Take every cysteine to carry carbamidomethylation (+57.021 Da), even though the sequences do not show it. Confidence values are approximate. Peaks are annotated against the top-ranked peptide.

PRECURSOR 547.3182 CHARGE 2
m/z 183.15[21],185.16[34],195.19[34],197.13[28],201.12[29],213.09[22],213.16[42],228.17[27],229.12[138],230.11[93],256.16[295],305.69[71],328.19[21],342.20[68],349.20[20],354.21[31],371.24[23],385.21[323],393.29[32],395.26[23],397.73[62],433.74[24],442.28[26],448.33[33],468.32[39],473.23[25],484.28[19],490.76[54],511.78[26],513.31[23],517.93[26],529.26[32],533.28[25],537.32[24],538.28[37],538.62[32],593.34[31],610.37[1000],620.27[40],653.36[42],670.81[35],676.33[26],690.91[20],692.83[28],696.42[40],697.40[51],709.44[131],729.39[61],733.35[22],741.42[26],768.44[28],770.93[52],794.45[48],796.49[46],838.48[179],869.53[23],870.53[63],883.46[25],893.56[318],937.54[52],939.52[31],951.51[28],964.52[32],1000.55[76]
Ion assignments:
m/z 197.13: int. VP
m/z 201.12: int. VE-CO
m/z 228.17: a2+
m/z 229.12: int. VE
m/z 256.16: b2+
m/z 305.69: y6++
m/z 328.19: int. VEV
m/z 354.21: y3-NH3+
m/z 371.24: y3+
m/z 385.21: b3+
m/z 442.28: y4+
m/z 484.28: b4+
m/z 513.31: y5+
m/z 593.34: y6-NH3+
m/z 610.37: y6+
m/z 709.44: y7+
m/z 838.48: y8+
m/z 937.54: y9+
Proposed peptide: (carb)-LVEVPAAPVR
ID confidence: 99%
Other contenders: none close
Mods: carbamylation on the N-terminus; Molecular formula: C49H84N14O14; Monoisotopic mass: 1092.6291 Da; Matched intensity: 55%; Protein's organism: Homo sapiens; Observed mass: 1092.622 Da; Order taken from the database: P8-R10

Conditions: Species of origin: Homo sapiens. Sample conditions: strain: BT-474; material: cultured breast cancer cells; extract: full proteome, hydrophilic strong anion exchange fractionation; fraction: 4. Cleaved with trypsin. Ion dissociation was performed by HCD.